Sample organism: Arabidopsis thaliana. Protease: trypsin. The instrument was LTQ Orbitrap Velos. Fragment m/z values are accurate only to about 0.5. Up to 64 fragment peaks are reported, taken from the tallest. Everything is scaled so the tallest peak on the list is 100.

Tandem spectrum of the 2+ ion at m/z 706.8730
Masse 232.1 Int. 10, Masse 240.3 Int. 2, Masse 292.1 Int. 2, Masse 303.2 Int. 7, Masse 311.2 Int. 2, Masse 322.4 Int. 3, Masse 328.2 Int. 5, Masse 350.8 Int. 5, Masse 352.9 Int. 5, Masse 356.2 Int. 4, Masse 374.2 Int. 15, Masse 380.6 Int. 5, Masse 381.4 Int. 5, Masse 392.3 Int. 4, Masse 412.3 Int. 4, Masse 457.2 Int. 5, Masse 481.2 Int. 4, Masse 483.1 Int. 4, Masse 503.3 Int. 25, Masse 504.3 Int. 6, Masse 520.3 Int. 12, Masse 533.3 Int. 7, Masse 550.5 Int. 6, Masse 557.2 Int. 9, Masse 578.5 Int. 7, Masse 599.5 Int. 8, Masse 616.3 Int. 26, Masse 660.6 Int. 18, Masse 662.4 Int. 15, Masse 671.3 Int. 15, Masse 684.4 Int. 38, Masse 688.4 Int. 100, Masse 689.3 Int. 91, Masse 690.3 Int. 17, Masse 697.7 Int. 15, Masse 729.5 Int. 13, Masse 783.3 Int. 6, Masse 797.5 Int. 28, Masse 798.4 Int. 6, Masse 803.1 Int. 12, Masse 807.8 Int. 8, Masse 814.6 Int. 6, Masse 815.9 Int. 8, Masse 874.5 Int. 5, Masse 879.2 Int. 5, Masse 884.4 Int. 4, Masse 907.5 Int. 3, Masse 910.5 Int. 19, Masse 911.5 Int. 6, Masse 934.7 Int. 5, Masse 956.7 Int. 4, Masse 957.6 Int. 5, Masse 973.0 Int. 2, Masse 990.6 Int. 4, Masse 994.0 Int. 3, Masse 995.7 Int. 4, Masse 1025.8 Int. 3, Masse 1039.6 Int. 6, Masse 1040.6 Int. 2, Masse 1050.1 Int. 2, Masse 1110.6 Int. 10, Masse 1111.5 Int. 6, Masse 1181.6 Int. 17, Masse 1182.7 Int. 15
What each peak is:
mz,ion
232.1,y2
303.2,y3
374.2,y4
503.3,y5
616.3,y6
729.5,y7
956.7,y9
328.2,b3
457.2,b4
684.4,b6
797.5,b7
910.5,b8
1039.6,b9
1110.6,b10
1181.6,b11
697.7,parent-H2O^2
504.3,y5 13C
798.4,b7 13C
911.5,b8 13C
1040.6,b9 13C
1111.5,b10 13C
1182.7,b11 13C
Top candidate: [Acetyl]-GDLENLLLEAAGR, 99%
Chemical formula: C60H101N17O22
Mass error: +0.5 ppm
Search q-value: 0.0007
Observed mass: 1411.731 Da
Stretches of unproven order: G1-L3, N5-L6, G12-R13